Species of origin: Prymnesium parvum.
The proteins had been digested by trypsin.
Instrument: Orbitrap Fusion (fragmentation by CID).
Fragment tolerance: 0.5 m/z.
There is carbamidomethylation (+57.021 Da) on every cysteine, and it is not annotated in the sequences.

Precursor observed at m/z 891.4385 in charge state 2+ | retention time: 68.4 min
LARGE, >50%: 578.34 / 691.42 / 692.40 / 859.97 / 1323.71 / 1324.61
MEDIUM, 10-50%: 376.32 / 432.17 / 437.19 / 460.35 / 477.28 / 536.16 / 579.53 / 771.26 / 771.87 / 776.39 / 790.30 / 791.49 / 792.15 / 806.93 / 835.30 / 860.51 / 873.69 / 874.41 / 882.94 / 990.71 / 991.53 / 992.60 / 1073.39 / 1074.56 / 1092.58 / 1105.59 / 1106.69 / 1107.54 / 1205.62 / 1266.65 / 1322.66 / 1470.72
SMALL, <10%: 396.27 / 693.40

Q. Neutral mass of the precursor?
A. The expression (m/z − 1.00728) × 2 evaluates to 1780.862 Da.

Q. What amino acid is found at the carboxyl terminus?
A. Lysine, K.

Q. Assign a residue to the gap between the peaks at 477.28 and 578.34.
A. The step is 101.06; threonine (T) has residue mass 101.05 and matches it.

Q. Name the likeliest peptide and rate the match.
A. {"IGAAM(ox)GCDVTVLTTSAAK": "99%"}

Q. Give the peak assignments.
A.
mz,ion
376.32,y4+
432.17,a5+
460.35,b5+ or y5-NH3+
477.28,y5+
578.34,y6+
579.53,y6+ M+1
691.42,y7+
990.71,y10+
1073.39,b11-H2O+
1105.59,y11+
1322.66,y13+

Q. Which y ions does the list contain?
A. y4, y5, y6, y7, y10, y11 and y13.

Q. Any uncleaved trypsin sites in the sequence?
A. It has none.

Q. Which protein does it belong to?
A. Enoyl reductase (ER) domain-containing protein (AB1Y20_020016, A0AB34JWU6), residues 199 to 216.

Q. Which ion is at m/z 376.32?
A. At m/z 376.32: y4+, corresponding to the last 4 residues (SAAK), charge 1+.